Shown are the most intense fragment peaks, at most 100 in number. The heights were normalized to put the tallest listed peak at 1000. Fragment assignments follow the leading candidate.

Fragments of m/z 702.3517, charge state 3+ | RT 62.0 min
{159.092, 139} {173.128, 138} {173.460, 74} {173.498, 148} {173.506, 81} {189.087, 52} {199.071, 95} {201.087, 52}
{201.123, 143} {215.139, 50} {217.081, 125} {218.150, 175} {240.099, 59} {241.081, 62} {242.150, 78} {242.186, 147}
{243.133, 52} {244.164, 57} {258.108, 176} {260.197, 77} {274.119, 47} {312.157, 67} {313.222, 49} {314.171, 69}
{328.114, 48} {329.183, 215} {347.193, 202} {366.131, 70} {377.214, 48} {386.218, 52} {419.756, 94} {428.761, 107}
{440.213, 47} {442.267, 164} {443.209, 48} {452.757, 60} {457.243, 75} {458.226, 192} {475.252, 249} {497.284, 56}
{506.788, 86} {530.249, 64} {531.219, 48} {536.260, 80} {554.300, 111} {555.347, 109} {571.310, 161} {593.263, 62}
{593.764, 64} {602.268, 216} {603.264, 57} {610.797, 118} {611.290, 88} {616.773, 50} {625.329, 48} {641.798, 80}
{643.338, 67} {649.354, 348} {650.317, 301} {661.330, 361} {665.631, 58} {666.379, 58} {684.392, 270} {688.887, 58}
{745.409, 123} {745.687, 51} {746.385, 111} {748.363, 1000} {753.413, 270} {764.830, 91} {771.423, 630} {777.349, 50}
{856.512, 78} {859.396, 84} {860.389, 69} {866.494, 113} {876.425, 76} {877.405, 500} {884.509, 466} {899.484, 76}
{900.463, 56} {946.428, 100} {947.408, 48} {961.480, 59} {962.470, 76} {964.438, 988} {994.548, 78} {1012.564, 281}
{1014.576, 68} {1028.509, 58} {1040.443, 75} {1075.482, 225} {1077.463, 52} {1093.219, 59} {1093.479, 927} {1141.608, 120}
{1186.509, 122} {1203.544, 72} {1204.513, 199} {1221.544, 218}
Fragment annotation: W immonium 159.09, int ES-CO 189.09, int ES-H2O 199.07, int AE 201.09, y2-NH3 201.12, int EL-CO 215.14, int ES 217.08, y2 218.15, int QE-H2O 240.10, int LQ 242.15, b2 242.19, int EL 243.13, int QE 258.11, int SW 274.12, b3 313.22, int AEL 314.17, y3-H2O 329.18, y3 347.19, b7-H2O(2+) 377.21, b7(2+) 386.22, b4 442.27, y4-H2O 457.24, y4-NH3 458.23, y4 475.25, b9(2+) 506.79, int ESWQ 531.22, b5 555.35, b10(2+) 571.31, y10-H2O(2+) 602.27, y5 661.33, b6-H2O 666.38, b6 684.39, y6 748.36, b7-H2O 753.41, b7 771.42, a8 856.51, y7-H2O 859.40, b8-H2O 866.49, y7 877.41, b8 884.51, y8-H2O 946.43, y8-NH3 947.41, y8 964.44, b9-H2O 994.55, b9 1012.56, y9 1093.48, b10 1141.61, y10-NH3 1204.51, y10 1221.54
Interpretation: LKAELESLQESESWQEAK (0.99)
Chemical formula: C91H145N23O34
Intensity explained: 69%
Cleavages seen: 15 of 17
Neutral mass: 2104.033 Da
Order not fixed by the main ion series: L1-K2, A17-K18

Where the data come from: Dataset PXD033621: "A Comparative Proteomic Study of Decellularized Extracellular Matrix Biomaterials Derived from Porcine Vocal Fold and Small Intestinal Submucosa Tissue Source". The sample analysed here came from Sus scrofa. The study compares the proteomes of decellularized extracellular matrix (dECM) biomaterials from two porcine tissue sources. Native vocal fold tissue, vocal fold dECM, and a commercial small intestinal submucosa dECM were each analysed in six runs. Sample details: material: vocal fold; treatment: native (not decellularized). Proteolysis: trypsin. Data were collected on Orbitrap Fusion.